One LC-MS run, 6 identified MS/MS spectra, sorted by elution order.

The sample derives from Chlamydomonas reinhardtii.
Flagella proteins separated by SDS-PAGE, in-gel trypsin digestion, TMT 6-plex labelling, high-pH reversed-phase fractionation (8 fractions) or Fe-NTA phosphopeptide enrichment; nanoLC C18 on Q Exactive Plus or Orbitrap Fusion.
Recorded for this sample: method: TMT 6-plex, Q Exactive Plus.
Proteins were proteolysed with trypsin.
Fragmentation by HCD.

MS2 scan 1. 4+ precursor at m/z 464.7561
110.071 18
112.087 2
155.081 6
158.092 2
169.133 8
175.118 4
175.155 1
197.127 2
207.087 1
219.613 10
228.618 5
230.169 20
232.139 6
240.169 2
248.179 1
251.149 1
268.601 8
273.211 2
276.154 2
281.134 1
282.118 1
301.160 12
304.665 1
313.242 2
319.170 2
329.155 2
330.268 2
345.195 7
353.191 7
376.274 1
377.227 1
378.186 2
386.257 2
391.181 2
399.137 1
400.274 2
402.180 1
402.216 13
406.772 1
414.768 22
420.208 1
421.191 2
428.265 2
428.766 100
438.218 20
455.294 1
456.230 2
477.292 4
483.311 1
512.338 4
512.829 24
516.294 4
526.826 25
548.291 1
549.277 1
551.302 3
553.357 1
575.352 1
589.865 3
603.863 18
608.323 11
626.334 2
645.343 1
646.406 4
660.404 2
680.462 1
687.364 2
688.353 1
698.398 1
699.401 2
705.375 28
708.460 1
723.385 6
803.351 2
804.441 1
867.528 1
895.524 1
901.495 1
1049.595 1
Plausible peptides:
* [+229.1629]-DGPK[+229.1629]PVPGIHS[+79.9663]GR with an M+1 precursor (0.99)
Fragment matches: 175.118 y1, 232.139 y2, 399.137 y3, 268.601 y4 2+, 803.351 y7, 402.180 y7 2+, 345.195 b1, 402.216 b2, 428.766 b4 2+, 477.292 b5 2+, 526.826 b6 2+, 575.352 b7 2+, 603.863 b8 2+, 660.404 b9 2+, 158.092 y1-NH3, 301.160 y3-H3PO4, 438.218 y4-H3PO4, 219.613 y4-H3PO4 2+, 551.302 y5-H3PO4, 276.154 y5-H3PO4 2+, 608.323 y6-H3PO4, 304.665 y6-H3PO4 2+, 705.375 y7-H3PO4, 353.191 y7-H3PO4 2+, 804.441 y8-H3PO4, 901.495 y9-H3PO4, 155.081 internal GP, 169.133 internal PV-CO, 197.127 internal PV, 251.149 internal IH, 512.338 internal GPK[+229.1629], 110.071 imm. H, 112.087 imm. R-NH3, 230.169 intact tag

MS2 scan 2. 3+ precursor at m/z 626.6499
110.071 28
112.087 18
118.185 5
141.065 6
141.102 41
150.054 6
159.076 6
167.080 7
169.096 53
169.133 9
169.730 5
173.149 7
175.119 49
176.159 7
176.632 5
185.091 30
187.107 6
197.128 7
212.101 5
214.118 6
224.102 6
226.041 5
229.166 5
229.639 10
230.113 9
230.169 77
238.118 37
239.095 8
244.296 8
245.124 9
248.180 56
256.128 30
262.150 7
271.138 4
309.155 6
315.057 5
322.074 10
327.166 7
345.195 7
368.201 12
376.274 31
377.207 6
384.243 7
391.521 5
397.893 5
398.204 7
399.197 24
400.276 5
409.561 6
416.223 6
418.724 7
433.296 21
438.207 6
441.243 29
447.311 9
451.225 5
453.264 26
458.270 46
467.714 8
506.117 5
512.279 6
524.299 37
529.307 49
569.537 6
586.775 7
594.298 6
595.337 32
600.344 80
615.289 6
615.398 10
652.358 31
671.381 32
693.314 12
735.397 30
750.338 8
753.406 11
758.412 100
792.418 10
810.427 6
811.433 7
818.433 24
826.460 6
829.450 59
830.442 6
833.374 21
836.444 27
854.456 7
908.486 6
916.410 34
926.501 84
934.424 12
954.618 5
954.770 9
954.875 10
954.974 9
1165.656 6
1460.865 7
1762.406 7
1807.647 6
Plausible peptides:
* [+229.1629]-PGS[+79.9663]AAGTTPASAAAPVSR (0.99)
Fragment matches: 175.119 y1, 262.150 y2, 458.270 y4, 229.639 y4 2+, 529.307 y5, 600.344 y6, 671.381 y7, 758.412 y8, 829.450 y9, 926.501 y10, 384.243 b2, 693.314 b5, 750.338 b6, 245.124 y2-NH3, 441.243 y4-NH3, 512.279 y5-NH3, 811.433 y9-H2O, 908.486 y10-H2O, 453.264 b3-H3PO4, 524.299 b4-H3PO4, 595.337 b5-H3PO4, 652.358 b6-H3PO4, 753.406 b7-H3PO4, 833.374 b7-H2O, 854.456 b8-H3PO4, 934.424 b8-H2O, 141.065 internal GT-H2O, 141.102 internal PA-CO, 159.076 internal GT, 169.096 internal PA, 169.133 internal PV-CO, 187.107 internal VS, 197.128 internal PV, 212.101 internal AGT-H2O, 214.118 internal AAA, 230.113 internal AGT, 238.118 internal PAS-H2O, 256.128 internal PAS, 327.166 internal PASA, 398.204 internal PASAA, 112.087 imm. R-NH3, 230.169 intact tag

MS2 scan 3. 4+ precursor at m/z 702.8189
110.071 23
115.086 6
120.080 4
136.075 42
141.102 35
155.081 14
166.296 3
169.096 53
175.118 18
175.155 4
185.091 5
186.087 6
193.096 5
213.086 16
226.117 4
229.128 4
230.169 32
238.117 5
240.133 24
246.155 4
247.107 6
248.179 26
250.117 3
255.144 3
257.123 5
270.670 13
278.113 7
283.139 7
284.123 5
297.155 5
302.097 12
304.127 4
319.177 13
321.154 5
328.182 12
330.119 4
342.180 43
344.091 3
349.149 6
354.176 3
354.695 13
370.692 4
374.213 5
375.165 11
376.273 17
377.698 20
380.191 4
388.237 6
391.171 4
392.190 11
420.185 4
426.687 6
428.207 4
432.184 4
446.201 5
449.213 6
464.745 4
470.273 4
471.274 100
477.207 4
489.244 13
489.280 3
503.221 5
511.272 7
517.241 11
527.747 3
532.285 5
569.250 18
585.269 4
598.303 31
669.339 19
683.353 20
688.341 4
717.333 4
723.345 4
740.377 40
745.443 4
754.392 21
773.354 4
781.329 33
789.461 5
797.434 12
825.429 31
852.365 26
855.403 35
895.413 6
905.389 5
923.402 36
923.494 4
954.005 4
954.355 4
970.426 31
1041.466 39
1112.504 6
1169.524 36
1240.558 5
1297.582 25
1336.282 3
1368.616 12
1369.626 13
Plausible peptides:
* [+229.1629]-TGT[+79.9663]PDAAPAAGGYAGAGAADDAASHQAR with an M+1 precursor (0.99)
Fragment matches: 175.118 y1, 246.155 y2, 374.213 y3, 511.272 y4, 598.303 y5, 669.339 y6, 740.377 y7, 370.692 y7 2+, 855.403 y8, 428.207 y8 2+, 970.426 y9, 1041.466 y10, 1112.504 y11, 1169.524 y12, 585.269 y12 2+, 1240.558 y13, 1297.582 y14, 1368.616 y15, 388.237 b2, 569.250 b3, 781.329 b5, 852.365 b6, 923.402 b7, 229.128 y2-NH3, 723.345 y7-NH3, 477.207 y9-NH3 2+, 471.274 b3-H3PO4, 683.353 b5-H3PO4, 754.392 b6-H3PO4, 825.429 b7-H3PO4, 905.389 b7-H2O, 895.413 a7, 141.102 internal AP-CO, 169.096 internal AP, 185.091 internal PD-CO, 186.087 internal AGG, 213.086 internal PD, 240.133 internal AAP, 257.123 internal AAGG, 278.113 internal GGY, 284.123 internal PDA, 297.155 internal PAAG, 302.097 internal ADD, 349.149 internal AGGY, 354.176 internal PAAGG, 517.241 internal PAAGGY, 110.071 imm. H, 136.075 imm. Y, 230.169 intact tag, 1369.626 y15 13C

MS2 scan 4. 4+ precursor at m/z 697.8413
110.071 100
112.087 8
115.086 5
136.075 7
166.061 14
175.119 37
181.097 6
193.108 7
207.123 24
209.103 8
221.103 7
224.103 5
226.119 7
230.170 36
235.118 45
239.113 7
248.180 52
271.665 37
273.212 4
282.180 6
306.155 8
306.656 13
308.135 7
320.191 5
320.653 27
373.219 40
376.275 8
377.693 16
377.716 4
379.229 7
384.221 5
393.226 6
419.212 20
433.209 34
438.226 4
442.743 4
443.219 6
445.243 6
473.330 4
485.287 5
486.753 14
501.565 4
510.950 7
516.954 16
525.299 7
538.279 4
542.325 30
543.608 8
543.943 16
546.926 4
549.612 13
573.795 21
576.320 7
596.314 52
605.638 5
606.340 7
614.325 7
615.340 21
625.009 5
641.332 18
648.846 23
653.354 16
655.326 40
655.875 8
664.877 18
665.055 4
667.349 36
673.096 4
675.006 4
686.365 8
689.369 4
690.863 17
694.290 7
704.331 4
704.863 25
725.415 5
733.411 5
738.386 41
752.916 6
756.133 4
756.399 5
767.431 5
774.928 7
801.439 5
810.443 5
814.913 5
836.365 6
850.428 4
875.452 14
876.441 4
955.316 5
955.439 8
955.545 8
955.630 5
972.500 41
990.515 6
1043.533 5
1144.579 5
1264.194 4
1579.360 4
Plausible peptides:
* [+229.1629]-SRS[+79.9663]PQPLAYVHTAPHAAPGS[+79.9663]PTR with an M+1 precursor (0.90)
* [+229.1629]-S[+79.9663]RSPQPLAYVHTAPHAAPGS[+79.9663]PTR with an M+1 precursor (0.10)
Fragment matches (top candidate): 175.119 y1, 373.219 y3, 694.290 y6, 836.365 y8, 320.653 b3 2+, 433.209 b5 2+, 538.279 b7 2+, 573.795 b8 2+, 655.326 b9 2+, 704.863 b10 2+, 549.612 b12 3+, 605.638 b14 3+, 675.006 b16 3+, 596.314 y6-H3PO4, 667.349 y7-H3PO4, 738.386 y8-H3PO4, 875.452 y9-H3PO4, 438.226 y9-H3PO4 2+, 972.500 y10-H3PO4, 486.753 y10-H3PO4 2+, 1043.533 y11-H3PO4, 1144.579 y12-H3PO4, 690.863 y14-H3PO4 2+, 542.325 b3-H3PO4, 271.665 b3-H3PO4 2+, 320.191 b4-H3PO4 2+, 767.431 b5-H3PO4, 384.221 b5-H3PO4 2+, 606.340 b9-H3PO4 2+, 655.875 b10-H3PO4 2+, 774.928 b12-H3PO4 2+, 814.913 b12-H2O 2+, 810.443 b13-H3PO4 2+, 850.428 b13-H2O 2+, 673.096 parent-H3PO4 4+, 207.123 internal PH-CO, 209.103 internal HA, 221.103 internal HT-H2O, 226.119 internal PQ, 235.118 internal PH, 239.113 internal HT, 282.180 internal PLA, 306.155 internal APH, 445.243 internal PLAY, 110.071 imm. H, 112.087 imm. R-NH3, 136.075 imm. Y, 230.170 intact tag

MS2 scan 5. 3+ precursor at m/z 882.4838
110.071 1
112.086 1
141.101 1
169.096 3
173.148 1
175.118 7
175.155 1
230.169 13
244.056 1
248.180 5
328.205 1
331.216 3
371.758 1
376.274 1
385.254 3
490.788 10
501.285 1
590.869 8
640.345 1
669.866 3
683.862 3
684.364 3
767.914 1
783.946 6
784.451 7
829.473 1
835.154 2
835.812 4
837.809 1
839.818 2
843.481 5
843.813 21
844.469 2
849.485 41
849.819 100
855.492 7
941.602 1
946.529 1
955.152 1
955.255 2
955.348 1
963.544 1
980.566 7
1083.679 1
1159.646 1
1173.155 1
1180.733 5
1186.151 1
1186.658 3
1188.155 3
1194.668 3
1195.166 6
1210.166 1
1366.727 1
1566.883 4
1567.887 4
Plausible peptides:
* [+229.1629]-TVS[+79.9663]RPLDGGGAGSPAAAQK[+229.1629]PLR with an M+1 precursor (0.90)
* [+229.1629]-T[+79.9663]VSRPLDGGGAGSPAAAQK[+229.1629]PLR with an M+1 precursor (0.05)
Fragment matches (top candidate): 175.118 y1, 385.254 y3, 371.758 y4 2+, 941.602 y6, 1083.679 y8, 1180.733 y9, 590.869 y9 2+, 1566.883 y15, 783.946 y15 2+, 946.529 y18 2+, 331.216 b1, 328.205 b4-H3PO4 2+, 980.566 b7-H3PO4, 490.788 b7-H3PO4 2+, 640.345 b12-H3PO4 2+, 1366.727 b13-H3PO4, 683.862 b13-H3PO4 2+, 767.914 b15-H3PO4 2+, 849.485 parent-H3PO4 3+, 112.086 imm. R-NH3, 230.169 intact tag, 684.364 b13-H3PO4 2+ 13C, 784.451 y15 2+ 13C, 849.819 parent-H3PO4 3+ 13C, 1567.887 y15 13C

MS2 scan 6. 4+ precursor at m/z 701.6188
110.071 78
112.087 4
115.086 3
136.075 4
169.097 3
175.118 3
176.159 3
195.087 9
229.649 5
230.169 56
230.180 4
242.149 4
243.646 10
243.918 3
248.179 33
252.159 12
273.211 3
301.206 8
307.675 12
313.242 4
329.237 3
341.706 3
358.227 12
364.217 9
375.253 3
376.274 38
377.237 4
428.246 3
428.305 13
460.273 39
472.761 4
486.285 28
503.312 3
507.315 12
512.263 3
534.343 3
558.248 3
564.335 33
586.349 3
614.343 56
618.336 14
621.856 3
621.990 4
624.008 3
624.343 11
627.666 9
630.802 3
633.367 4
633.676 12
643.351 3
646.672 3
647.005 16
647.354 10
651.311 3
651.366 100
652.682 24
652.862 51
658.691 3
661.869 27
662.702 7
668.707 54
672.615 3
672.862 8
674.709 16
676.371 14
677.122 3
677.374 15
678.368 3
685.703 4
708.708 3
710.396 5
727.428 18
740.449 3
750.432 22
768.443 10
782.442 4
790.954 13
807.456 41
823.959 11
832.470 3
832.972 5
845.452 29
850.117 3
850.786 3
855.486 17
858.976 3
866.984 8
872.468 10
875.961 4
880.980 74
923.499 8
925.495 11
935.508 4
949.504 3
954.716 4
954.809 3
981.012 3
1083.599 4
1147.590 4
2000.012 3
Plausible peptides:
* [+229.1629]-AGQQLQVENRPIT[+79.9663]NHGVSGMK[+229.1629] with an M+1 precursor (0.99)
Fragment matches: 376.274 y1, 507.315 y2, 564.335 y3, 651.366 y4, 750.432 y5, 807.456 y6, 472.761 y7 2+, 301.206 b1, 358.227 b2, 486.285 b3, 614.343 b4, 727.428 b5, 855.486 b6, 1083.599 b8, 677.374 b10 2+, 782.442 b12 2+, 676.371 y11-H3PO4 2+, 875.961 y14-H3PO4 2+, 925.495 y15-H3PO4 2+, 710.396 b5-NH3, 823.959 b13-H3PO4 2+, 880.980 b14-H3PO4 2+, 949.504 b15-H3PO4 2+, 273.211 a1, 586.349 a4, 195.087 internal HG, 242.149 internal QL, 110.071 imm. H, 112.087 imm. R-NH3, 230.169 intact tag